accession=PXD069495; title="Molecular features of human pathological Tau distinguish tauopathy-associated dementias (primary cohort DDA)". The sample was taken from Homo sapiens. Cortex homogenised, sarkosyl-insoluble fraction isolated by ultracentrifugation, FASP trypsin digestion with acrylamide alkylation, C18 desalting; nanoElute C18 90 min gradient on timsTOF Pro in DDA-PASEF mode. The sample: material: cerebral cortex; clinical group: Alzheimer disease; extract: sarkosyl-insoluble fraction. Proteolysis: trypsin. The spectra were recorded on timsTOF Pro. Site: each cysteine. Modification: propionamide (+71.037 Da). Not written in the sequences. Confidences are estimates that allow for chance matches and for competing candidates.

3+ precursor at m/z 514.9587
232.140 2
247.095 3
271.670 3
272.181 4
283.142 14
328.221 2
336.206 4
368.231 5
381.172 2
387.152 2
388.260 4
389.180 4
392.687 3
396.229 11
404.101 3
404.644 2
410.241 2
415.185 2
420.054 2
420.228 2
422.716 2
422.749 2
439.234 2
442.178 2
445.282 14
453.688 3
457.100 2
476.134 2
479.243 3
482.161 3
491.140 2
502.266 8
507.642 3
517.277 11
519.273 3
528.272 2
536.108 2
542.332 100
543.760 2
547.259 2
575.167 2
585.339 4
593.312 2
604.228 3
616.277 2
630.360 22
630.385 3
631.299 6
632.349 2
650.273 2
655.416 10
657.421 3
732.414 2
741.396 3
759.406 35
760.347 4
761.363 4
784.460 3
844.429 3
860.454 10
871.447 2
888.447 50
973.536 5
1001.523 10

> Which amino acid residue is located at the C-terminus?
K, lysine.

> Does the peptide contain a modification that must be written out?
No modifications to list.

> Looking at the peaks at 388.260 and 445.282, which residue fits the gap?
Observed 57.022, residue mass 57.021, matched to glycine (G).

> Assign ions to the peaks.
388.260 -> y3, 445.282 -> y4, 542.332 -> y5, 271.670 -> y5²⁺, 655.416 -> y6, 784.460 -> y7, 517.277 -> b4, 630.360 -> b5, 759.406 -> b6, 888.447 -> b7, 1001.523 -> b8, 336.206 -> b3-H2O, 741.396 -> b6-H2O, 860.454 -> a7, 973.536 -> a8, 283.142 -> internal-PGQ, 502.266 -> internal-PQYL

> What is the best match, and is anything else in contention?
KPQYLEELPGQLK
Reliability: 99%
Other possibilities: none in contention

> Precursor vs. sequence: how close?
Calc. m/z 514.9557, error +5.8 ppm.

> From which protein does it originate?
Glutathione S-transferase Mu 3 (GSTM3, P21266), residues 128 to 140.

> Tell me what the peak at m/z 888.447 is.
What appears at m/z 888.447 is b7, namely the first 7 residues (KPQYLEE), charge 1+.